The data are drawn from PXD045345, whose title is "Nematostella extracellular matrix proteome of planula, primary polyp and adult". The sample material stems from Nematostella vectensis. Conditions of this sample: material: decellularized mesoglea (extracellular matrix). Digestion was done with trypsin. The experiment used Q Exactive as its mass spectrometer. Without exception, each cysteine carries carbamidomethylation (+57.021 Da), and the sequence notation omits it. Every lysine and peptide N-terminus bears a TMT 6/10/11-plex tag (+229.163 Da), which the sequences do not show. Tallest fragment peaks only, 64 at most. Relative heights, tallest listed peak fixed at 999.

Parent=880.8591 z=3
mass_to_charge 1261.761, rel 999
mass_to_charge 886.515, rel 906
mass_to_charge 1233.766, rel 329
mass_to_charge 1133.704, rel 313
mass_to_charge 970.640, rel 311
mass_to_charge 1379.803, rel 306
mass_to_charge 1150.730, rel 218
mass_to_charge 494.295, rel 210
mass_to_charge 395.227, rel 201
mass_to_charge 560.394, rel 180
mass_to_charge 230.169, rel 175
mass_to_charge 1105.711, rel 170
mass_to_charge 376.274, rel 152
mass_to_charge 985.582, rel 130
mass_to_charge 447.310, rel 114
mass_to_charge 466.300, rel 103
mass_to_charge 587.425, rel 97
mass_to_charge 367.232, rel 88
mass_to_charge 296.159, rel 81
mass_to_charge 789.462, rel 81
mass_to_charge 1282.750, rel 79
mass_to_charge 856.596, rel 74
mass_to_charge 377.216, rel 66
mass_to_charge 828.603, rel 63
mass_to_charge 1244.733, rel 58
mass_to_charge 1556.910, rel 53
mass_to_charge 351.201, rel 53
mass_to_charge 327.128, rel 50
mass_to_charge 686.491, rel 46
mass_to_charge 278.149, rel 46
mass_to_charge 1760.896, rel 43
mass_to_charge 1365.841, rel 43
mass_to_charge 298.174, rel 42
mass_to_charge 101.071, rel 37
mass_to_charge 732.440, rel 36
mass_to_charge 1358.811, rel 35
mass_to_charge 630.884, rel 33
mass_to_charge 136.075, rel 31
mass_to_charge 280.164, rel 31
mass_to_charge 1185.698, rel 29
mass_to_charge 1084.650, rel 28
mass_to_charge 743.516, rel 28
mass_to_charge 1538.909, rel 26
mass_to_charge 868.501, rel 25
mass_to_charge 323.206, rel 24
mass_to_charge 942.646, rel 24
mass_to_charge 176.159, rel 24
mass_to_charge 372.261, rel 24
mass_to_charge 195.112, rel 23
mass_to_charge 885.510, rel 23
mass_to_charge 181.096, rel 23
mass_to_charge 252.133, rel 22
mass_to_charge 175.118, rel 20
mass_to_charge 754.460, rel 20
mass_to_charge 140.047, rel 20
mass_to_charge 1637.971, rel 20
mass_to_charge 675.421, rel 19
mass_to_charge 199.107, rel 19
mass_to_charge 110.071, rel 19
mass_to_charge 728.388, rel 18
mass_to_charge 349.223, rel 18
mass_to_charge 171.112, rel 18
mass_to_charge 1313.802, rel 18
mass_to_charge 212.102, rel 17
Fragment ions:
376.274  y1
447.310  y2
560.394  y3
675.421  y4
732.440  y5
789.462  y6
886.515  y7
985.582  y8
1084.650  y9
1185.698  y10
1282.750  y11
1379.803  y12
587.425  b1
686.491  b2
743.516  b3
372.261  b3^2
856.596  b4
970.640  b5
1133.704  b6
1261.761  b7
1358.811  b8
1556.910  b10
868.501  y7-H2O
1244.733  b7-NH3
1538.909  b10-H2O
1637.971  b11-H2O
828.603  a4
942.646  a5
1105.711  a6
1233.766  a7
171.112  int(GI)
181.096  int(PT-H2O)
195.112  int(PP)
199.107  int(PT)
212.102  int(PGG)
278.149  int(PPT-H2O)
280.164  int(PTV-H2O)
296.159  int(PPT)
298.174  int(PTV)
327.128  int(PGGD)
395.227  int(PPTV)
494.295  int(PPTVV)
101.071  immonium Q
136.075  immonium Y
230.169  tag ion
Sequence: KVGINYQPPTVVPGGDLAK [99%]
Modified residues: only the fixed ones
Mass error: -2.4 ppm
Backbone bonds with an ion: 18 of 18
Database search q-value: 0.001
Precursor neutral mass: 2639.555 Da
Cleavage: one end was not made by the enzyme
Residues the ladder does not order: none